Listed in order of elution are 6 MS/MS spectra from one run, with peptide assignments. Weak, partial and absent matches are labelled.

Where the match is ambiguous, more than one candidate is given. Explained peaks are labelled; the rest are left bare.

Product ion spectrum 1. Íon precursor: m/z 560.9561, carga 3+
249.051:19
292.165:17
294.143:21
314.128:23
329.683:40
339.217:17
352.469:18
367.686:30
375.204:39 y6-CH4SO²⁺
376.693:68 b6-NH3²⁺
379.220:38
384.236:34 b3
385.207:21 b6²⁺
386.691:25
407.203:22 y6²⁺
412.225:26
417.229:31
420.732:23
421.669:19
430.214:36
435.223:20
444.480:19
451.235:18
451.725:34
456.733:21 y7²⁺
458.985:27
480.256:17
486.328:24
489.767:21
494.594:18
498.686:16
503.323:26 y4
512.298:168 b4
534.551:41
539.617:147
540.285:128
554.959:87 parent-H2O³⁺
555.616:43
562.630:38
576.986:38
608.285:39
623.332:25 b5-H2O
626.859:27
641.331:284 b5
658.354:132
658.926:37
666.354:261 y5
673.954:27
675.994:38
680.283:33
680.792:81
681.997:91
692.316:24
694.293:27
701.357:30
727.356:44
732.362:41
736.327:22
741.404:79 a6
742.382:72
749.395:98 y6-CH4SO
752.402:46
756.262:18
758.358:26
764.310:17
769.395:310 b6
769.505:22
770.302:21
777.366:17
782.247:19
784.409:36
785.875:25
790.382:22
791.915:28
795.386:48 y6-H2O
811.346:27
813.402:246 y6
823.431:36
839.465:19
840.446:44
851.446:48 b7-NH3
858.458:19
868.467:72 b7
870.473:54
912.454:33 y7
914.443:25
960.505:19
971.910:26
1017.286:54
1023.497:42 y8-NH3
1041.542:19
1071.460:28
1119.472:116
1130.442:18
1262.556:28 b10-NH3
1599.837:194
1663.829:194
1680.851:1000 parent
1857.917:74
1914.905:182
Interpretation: QRVQEQVM(+15.99)M(+31.99)TVKR (fairly confident)

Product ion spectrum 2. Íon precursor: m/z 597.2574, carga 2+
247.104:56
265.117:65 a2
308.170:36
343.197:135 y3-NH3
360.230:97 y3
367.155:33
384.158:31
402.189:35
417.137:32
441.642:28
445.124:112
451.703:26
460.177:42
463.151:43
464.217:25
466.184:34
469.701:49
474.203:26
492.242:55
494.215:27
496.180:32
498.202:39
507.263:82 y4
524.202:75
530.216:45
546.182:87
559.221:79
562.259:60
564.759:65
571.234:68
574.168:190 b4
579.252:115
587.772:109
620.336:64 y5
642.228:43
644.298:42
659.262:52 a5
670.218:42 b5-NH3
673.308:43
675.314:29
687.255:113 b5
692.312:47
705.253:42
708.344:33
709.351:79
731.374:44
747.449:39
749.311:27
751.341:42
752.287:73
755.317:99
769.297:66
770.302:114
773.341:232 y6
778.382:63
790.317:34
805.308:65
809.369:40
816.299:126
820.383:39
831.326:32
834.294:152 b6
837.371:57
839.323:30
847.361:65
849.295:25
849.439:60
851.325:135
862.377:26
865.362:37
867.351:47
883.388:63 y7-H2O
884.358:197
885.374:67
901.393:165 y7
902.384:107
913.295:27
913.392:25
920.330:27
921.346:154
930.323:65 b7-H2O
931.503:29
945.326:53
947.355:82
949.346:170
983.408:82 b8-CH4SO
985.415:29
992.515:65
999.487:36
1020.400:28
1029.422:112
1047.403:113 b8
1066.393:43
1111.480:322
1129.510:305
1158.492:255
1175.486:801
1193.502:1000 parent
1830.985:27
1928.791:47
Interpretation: EYQELM(+15.99)NVK and an aluminium ion in place of three protons (+23.958 Da), position not fixed by the fragments (fairly confident)

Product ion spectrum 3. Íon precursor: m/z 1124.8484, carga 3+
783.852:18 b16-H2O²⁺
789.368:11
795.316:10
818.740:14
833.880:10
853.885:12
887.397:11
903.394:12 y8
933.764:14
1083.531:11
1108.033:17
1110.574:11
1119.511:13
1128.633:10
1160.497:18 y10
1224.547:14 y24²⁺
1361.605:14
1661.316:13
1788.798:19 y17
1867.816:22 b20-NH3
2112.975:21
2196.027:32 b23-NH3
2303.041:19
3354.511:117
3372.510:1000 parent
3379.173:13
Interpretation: AHQTGETVTGSGTQTQAGATQTVEQDSSH(+15.99)QTGR (doubtful)

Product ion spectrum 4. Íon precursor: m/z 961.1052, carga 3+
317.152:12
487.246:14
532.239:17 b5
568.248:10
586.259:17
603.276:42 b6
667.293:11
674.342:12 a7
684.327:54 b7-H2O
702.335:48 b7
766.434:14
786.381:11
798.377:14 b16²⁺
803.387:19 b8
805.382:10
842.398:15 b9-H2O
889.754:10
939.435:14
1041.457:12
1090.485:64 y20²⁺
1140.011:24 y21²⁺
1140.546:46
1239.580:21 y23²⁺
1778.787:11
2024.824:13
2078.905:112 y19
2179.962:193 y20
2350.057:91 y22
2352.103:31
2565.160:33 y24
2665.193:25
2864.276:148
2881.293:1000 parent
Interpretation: SQTSQAVTGGHTQIQAGSHT(+27.99)ETVEQDR (doubtful); alternatively SQTSQAVTGGHTQIQAGSHTET(+27.99)VEQDR (doubtful); alternatively SQTSQAVTGGHTQIQAGS(+27.99)HTETVEQDR (doubtful)
The peaks do not settle the modification site.

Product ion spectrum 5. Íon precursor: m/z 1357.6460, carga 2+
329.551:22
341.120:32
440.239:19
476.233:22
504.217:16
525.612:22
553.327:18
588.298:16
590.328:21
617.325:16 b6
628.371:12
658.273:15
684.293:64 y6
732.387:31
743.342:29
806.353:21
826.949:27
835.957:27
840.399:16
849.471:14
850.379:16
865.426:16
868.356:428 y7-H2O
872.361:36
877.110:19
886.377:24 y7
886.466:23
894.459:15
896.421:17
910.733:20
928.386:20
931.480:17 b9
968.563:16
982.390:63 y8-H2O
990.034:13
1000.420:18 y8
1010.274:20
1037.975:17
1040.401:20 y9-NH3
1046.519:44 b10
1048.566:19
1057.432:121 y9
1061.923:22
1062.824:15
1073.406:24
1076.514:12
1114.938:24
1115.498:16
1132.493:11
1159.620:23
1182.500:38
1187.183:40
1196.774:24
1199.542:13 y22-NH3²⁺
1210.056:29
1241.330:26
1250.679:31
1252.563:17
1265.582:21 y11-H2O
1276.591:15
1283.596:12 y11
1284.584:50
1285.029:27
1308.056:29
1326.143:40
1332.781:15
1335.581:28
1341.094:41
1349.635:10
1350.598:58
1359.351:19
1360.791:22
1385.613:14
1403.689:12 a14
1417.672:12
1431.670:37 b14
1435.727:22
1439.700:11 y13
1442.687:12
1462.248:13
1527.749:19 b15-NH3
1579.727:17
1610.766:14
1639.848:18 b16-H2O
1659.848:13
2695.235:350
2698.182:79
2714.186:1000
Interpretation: VISAM(+15.99)VNSLDDNGVLIGNW(+15.99)SGDYSR (tentative)

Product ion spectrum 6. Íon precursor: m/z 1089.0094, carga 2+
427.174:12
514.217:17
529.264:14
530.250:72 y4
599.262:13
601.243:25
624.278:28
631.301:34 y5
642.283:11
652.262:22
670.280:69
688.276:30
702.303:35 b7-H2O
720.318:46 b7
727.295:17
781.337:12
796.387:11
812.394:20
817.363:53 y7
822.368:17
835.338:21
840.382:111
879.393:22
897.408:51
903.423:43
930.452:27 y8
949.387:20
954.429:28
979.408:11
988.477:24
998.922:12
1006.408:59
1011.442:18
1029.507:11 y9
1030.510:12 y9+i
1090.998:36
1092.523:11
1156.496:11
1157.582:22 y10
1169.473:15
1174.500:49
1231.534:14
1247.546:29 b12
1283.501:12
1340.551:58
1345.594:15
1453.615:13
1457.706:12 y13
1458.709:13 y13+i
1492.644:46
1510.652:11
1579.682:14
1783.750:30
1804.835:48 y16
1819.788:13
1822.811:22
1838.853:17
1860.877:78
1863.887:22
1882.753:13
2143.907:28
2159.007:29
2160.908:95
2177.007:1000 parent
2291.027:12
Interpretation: SDLGPSYGGWQVLDATPQ(+0.98)ER (fairly confident)

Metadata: Sampled organism(s): Homo sapiens. Sample conditions: material: esophageal biopsy. Proteolysis: trypsin. For these measurements the instrument was timsTOF Pro 2.